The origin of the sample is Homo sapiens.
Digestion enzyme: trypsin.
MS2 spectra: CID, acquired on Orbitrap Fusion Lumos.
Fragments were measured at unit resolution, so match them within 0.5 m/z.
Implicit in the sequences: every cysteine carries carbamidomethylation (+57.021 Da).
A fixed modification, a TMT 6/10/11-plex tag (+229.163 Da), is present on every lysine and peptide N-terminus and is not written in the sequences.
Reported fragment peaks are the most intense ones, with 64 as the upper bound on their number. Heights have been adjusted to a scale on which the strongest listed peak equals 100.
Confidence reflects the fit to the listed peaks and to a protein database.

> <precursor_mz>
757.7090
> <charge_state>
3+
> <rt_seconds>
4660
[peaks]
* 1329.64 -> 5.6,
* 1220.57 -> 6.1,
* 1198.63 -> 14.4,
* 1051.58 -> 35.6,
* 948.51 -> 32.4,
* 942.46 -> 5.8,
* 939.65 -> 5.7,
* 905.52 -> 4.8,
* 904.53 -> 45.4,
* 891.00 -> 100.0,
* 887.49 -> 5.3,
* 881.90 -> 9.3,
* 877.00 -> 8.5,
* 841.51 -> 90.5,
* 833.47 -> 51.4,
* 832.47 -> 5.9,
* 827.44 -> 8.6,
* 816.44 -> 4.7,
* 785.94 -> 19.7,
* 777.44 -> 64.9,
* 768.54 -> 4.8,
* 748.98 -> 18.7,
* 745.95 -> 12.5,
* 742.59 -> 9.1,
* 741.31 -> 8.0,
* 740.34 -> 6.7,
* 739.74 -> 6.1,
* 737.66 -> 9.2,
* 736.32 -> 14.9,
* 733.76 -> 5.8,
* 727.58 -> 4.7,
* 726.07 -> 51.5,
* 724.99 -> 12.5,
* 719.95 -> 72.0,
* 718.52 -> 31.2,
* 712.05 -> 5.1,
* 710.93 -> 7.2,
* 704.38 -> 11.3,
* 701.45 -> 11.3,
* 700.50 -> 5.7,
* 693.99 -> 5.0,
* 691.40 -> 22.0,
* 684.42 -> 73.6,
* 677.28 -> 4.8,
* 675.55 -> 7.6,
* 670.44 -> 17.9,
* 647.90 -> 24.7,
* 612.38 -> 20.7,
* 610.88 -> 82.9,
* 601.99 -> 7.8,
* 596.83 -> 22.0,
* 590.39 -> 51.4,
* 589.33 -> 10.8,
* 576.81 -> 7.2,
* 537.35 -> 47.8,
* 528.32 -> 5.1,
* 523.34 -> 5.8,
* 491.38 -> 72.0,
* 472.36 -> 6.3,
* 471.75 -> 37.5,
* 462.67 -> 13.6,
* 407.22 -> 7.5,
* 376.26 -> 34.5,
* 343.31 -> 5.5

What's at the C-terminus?
K, that is, lysine.

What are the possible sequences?
SASNHSEMFFADQVDK
Reliability: almost certain, 99%

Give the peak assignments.
m/z 891.00: b14(2+)
m/z 841.51: b13(2+)
m/z 610.88: b9(2+)
m/z 684.42: b10(2+)
m/z 491.38: y2
m/z 719.95: b11(2+)
m/z 777.44: b12(2+)
m/z 590.39: y3
m/z 833.47: y5
m/z 537.35: b8(2+)
m/z 904.53: y6
m/z 471.75: b7(2+)
m/z 1051.58: y7
m/z 376.26: y1
m/z 948.51: b15(2+)
m/z 718.52: y4
m/z 1198.63: y8
m/z 701.45: y4-NH3
m/z 589.33: b4
m/z 881.90: b14-H2O(2+)
m/z 601.99: b9-H2O(2+)
m/z 407.22: b6(2+)
m/z 710.93: b11-H2O(2+)
m/z 1220.57: b9
m/z 832.47: b13-H2O(2+)
m/z 700.50: y4-H2O
m/z 1329.64: y9
m/z 887.49: y6-NH3
m/z 528.32: b8-H2O(2+)
m/z 768.54: b12-H2O(2+)
m/z 905.52: y6+i
m/z 816.44: y5-NH3